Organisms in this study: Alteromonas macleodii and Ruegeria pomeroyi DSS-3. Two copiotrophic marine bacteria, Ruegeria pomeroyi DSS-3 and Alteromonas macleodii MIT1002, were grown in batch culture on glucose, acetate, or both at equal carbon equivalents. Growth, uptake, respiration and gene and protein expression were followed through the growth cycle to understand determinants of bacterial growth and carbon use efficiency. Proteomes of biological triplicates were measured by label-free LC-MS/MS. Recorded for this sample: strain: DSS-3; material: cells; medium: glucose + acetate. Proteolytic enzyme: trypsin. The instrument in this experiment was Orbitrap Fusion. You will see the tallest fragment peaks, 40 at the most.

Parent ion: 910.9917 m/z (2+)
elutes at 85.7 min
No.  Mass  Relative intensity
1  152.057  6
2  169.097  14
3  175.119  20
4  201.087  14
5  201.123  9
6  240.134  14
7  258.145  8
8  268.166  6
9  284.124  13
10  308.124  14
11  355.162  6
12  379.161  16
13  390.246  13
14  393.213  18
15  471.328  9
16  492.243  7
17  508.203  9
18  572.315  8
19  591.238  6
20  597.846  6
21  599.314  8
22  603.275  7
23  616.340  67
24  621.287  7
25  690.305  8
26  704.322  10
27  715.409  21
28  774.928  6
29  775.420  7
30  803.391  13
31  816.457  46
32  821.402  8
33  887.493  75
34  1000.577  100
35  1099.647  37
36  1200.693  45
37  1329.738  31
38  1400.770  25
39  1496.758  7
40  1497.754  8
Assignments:
y1 +R	175.119
y3 +SK	390.246
y5 +PE	616.340
y6 +V	715.409
y7 +T	816.457
y8 +A	887.493
y9 +L	1000.577
y10 +V	1099.647
y11 +T	1200.693
y12 +E	1329.738
y13 +A	1400.770
b2 +LS	201.123
b3 +G	258.145
b5 +YA	492.243
b6 +E	621.287
b8 +TV	821.402
y5-NH3	599.314
b3-H2O	240.134
b6-H2O	603.275
b7-H2O	704.322
b8-H2O	803.391
internal-AE	201.087
internal-SGY	308.124
internal-SGYA	379.161
Plausible peptides:
1. LSGYAETVLATVPESKR, probability 99%
Formula: C80H133N21O27
Calculated monoisotopic mass: 1819.9680 Da
Explained intensity: 82%
Bond coverage: 13 of 16
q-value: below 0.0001
Source protein: Manganese ABC transporter, periplasmic protein (sitA, Q5LN46)
Precursor neutral mass: 1819.969 Da